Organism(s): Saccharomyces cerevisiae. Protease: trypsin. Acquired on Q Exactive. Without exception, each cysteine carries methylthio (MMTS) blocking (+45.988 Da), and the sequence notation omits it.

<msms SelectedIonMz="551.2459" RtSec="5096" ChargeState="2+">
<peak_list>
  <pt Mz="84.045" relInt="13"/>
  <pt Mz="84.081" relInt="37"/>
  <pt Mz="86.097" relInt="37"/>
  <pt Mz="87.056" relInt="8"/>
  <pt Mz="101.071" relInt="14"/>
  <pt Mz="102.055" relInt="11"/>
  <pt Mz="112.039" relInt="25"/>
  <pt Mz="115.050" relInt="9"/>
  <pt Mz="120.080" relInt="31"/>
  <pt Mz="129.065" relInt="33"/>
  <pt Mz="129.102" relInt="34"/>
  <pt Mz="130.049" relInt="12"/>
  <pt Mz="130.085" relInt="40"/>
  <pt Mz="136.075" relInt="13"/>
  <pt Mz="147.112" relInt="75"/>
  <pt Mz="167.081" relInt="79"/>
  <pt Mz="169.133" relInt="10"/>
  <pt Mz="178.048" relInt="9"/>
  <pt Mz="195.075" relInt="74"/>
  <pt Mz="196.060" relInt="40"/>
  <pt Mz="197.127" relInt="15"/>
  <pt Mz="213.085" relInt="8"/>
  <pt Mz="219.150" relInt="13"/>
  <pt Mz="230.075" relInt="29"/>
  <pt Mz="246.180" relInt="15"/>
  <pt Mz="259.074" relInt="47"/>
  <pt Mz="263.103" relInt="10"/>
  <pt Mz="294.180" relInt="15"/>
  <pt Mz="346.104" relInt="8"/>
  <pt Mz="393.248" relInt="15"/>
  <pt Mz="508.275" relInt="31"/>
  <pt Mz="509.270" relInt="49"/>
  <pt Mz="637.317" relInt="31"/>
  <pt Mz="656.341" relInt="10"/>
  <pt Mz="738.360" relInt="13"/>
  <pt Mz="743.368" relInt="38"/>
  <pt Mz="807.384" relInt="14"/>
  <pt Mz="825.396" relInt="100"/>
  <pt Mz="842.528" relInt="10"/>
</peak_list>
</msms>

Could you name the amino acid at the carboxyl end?
K (lysine).

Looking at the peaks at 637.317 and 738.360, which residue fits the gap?
Measured gap 101.043 versus residue mass 101.048: a match to threonine (T).

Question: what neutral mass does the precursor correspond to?
1100.477 Da, the result of (m/z minus 1.00728) times 2.

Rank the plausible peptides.
EM(+15.99)STEDFVK (highly likely, 90%)

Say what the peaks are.
147.112 is y1, 246.180 is y2, 393.248 is y3, 508.275 is y4, 637.317 is y5, 738.360 is y6, 825.396 is y7, 129.102 is y1-H2O, 130.085 is y1-NH3, 807.384 is y7-H2O, 213.085 is b2-CH4SO, 259.074 is b2-H2O, 346.104 is b3-H2O, 102.055 is a1, 263.103 is DF internal, 84.045 is immonium E-H2O, 84.081 is immonium K-NH3, 120.080 is immonium F

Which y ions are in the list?
y1, y2, y3, y4, y5, y6 and y7.

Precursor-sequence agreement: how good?
Referenced to the computed m/z of 551.2421, the error is +6.9 ppm.

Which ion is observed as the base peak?
m/z 825.396: y7, the last 7 residues (STEDFVK), charge 1+.

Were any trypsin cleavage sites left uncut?
None were missed.